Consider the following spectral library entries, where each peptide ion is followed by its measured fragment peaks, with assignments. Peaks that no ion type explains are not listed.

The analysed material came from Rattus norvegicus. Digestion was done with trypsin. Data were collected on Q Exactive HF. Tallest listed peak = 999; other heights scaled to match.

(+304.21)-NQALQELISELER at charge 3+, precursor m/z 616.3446
158.092 20 y1-NH3;
175.119 178 y1;
201.123 49 int IS;
215.139 35 int EL-CO;
217.082 34 int SE;
225.123 17 int EL-H2O;
230.113 26 int QE-CO;
240.098 40 int QE-H2O;
242.150 64 int LQ;
243.134 48 int EL;
258.108 121 int QE;
287.135 32 y2-NH3;
304.161 34 y2;
305.214 70 intact tag;
312.155 26 int ISE-H2O;
330.166 31 int ISE;
371.192 54 int LQE;
400.219 34 y3-NH3;
417.246 98 y3;
419.257 145 b1;
519.321 117 a2;
546.287 63 y4;
547.316 697 b2;
590.358 94 a3;
601.326 44 b3-NH3;
618.353 999 b3;
633.320 512 y5;
703.442 49 a4;
728.393 22 y6-H2O;
731.437 478 b4;
746.404 528 y6;
859.489 427 b5;
988.533 584 b6;
1098.578 74 y9-H2O;
1099.563 126 y9-NH3;
1101.625 26 b7;
1116.589 283 y9;
1229.674 66 y10
Est. probability: 99%

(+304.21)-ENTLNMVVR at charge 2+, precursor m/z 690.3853
158.092 21 y1-NH3;
175.119 179 y1;
257.161 29 y2-NH3;
274.187 23 y2;
305.214 65 intact tag;
406.262 16 a1;
434.257 47 b1;
504.295 22 y4;
548.300 21 b2;
601.313 17 y5-NH3;
618.338 20 y5;
649.348 75 b3;
731.423 27 y6;
762.432 81 b4;
832.471 35 y7;
876.474 141 b5;
929.490 20 y8-NH3;
946.514 126 y8;
1007.515 111 b6;
1106.584 44 b7;
1379.762 999 parent
Est. probability: 99%

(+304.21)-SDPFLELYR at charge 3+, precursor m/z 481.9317
120.081 999 F immonium;
136.076 111 Y immonium;
175.119 142 y1;
305.214 232 intact tag;
321.156 86 y2-NH3;
338.182 65 y2;
392.246 42 b1;
451.266 173 y3;
507.273 520 b2;
562.298 46 y4-H2O;
580.309 352 y4;
693.392 378 y5;
723.399 114 a4;
751.394 207 b4;
840.461 85 y6
Est. probability: 99%

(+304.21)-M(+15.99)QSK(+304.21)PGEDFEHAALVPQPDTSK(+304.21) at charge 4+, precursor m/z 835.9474
110.071 677 H immonium;
120.081 33 F immonium;
198.123 79 int PQ-CO;
209.103 49 int HA;
213.087 50 int PD;
226.118 201 int PQ;
280.140 34 int HAA;
305.214 60 intact tag;
399.152 50 int PGED;
451.320 132 y1;
538.352 155 y2;
639.399 255 y3;
675.262 68 int PGEDFE;
754.426 118 y4;
833.468 82 y5-H2O;
851.479 940 y5;
961.526 54 y6-H2O;
962.513 68 y6-NH3;
1035.643 194 b4-CH4SO;
1076.590 305 y7;
1099.642 409 b4;
1318.761 37 b7-CH4SO;
1433.788 186 b8-CH4SO;
1497.786 239 b8;
1580.856 104 b9-CH4SO;
1644.854 160 b9;
1709.898 640 b10-CH4SO;
1745.900 115 a10;
1773.895 999 b10;
1846.957 470 b11-CH4SO;
1882.960 217 a11;
1892.945 42 b11-H2O;
1910.955 703 b11;
1917.994 362 b12-CH4SO;
1953.998 100 a12;
1981.993 528 b12;
1989.031 358 b13-CH4SO;
2025.036 41 a13;
2053.029 460 b13;
2102.117 68 b14-CH4SO
Est. probability: 99%

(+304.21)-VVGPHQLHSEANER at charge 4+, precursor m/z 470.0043
110.071 999 H immonium;
175.119 191 y1;
189.087 68 int SE-CO;
207.124 34 int PH-CO;
217.082 54 int SE;
235.119 112 int PH;
266.125 90 int HQ;
292.140 55 int GPH;
304.161 39 y2;
305.214 144 intact tag;
363.177 40 int PHQ;
376.288 204 a1;
379.209 45 int HQL;
401.178 45 y3-NH3;
404.283 705 b1;
418.204 115 y3;
420.199 48 int GPHQ;
489.241 442 y4;
503.351 138 b2;
533.256 41 y9-H2O++;
560.372 434 b3;
600.273 66 y5-H2O;
618.284 248 y5;
687.306 58 y6-H2O;
705.316 664 y6;
766.489 144 a5;
794.484 288 b5;
824.363 134 y7-H2O;
842.374 420 y7;
894.547 79 a6;
922.542 606 b6;
937.446 75 y8-H2O;
955.459 312 y8;
1007.631 51 a7;
1035.626 250 b7;
1066.493 127 y9-NH3;
1083.517 234 y9;
1144.690 361 a8;
1172.686 91 b8;
1202.565 120 y10-H2O;
1220.576 312 y10;
1241.706 87 b9-H2O;
1259.717 67 b9;
1299.616 62 y11-H2O;
1317.629 135 y11;
1370.748 36 b10-H2O;
1374.651 180 y12;
1388.759 37 b10;
1455.703 45 y13-H2O;
1473.718 130 y13;
1876.991 81 parent
Est. probability: 99%